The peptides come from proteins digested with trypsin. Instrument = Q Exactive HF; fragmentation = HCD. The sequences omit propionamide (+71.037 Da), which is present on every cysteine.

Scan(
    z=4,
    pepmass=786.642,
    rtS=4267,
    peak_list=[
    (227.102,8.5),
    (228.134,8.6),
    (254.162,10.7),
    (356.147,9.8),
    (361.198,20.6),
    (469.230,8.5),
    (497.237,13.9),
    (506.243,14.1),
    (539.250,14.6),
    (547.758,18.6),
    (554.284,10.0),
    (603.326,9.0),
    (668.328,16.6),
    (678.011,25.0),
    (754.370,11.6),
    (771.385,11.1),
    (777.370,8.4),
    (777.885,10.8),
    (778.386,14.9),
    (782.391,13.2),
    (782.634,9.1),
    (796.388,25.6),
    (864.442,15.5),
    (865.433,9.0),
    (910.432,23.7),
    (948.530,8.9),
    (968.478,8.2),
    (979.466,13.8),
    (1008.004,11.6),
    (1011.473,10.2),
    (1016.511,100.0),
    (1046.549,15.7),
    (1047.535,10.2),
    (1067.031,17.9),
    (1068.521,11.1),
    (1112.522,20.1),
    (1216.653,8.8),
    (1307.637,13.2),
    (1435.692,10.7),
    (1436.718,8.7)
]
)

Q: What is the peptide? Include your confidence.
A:
* RPNWNQNTTPEELKQAEKDNFLEWR (99%)

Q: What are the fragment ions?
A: 227.102 = internal PE; 254.162 = b2+; 356.147 = internal PEE; 361.198 = y2+; 469.230 = internal PEEL; 497.237 = b8-H2O++; 506.243 = b8++; 547.758 = b9-H2O++; 554.284 = b4+; 603.326 = y4+; 668.328 = b5+; 678.011 = y16+++; 778.386 = b6-H2O+; 782.391 = y12++; 796.388 = b6+; 864.442 = y6+; 910.432 = b7+; 979.466 = y7+; 1008.004 = y16-NH3++; 1011.473 = b8+; 1016.511 = y16++; 1067.031 = y17++; 1112.522 = b9+; 1307.637 = y10+; 1435.692 = y11+